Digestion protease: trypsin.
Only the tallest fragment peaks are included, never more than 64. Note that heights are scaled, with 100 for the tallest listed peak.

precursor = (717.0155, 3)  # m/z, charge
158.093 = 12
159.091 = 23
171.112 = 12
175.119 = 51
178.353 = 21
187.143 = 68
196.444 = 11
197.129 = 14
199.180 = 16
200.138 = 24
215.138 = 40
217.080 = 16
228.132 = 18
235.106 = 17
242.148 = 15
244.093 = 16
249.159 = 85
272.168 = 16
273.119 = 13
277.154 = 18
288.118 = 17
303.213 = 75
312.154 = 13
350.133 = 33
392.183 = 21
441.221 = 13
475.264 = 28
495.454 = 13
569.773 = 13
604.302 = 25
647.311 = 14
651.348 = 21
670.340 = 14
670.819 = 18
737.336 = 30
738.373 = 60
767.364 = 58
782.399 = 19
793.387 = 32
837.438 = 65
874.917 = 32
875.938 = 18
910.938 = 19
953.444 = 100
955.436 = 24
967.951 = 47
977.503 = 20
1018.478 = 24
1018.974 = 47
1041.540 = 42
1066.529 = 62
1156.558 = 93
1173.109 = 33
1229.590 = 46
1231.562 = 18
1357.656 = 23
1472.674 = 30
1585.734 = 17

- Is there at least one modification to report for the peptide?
  Negative.

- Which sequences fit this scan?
  ITDAYLDQYLWYEGDKR
P(correct): 0.99
Alternatives: none found

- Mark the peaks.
  y1 +R at 175.119, y2 +K at 303.213, y4 +GD at 475.264, y5 +E at 604.302, y6 +Y at 767.364, y7 +W at 953.444, y8 +L at 1066.529, y9 +Y at 1229.590, y10 +Q at 1357.656, y11 +D at 1472.674, y12++ +L at 793.387, y13++ +Y at 874.917, y15++ +DA at 967.951, y16++ +T at 1018.478, b2 +IT at 215.138, y1-NH3 at 158.093, y10-NH3++ at 670.819, b2-H2O at 197.129, b3-H2O at 312.154, a2 at 187.143, internal TD at 217.080, internal AY at 235.106, internal DQ at 244.093, internal YL-CO at 249.159, internal YL at 277.154, internal TDA at 288.118, internal DAY at 350.133, internal YLD at 392.183, imm W at 159.091, y16++ 13C at 1018.974

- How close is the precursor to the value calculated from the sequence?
  The mass error is +3.9 ppm, as the calculated m/z is 717.0127.

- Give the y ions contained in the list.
  y1, y2, y4, y5, y6, y7, y8, y9, y10, y11, y12, y13, y15 and y16.

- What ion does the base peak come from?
  m/z 953.444 is identified as y7, representing the last 7 residues (WYEGDKR), charge 1+.

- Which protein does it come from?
  Pre-mRNA-processing-splicing factor 8A (PRP8A, Q9SSD2), residues 940 to 956 (shared; other genes: 7).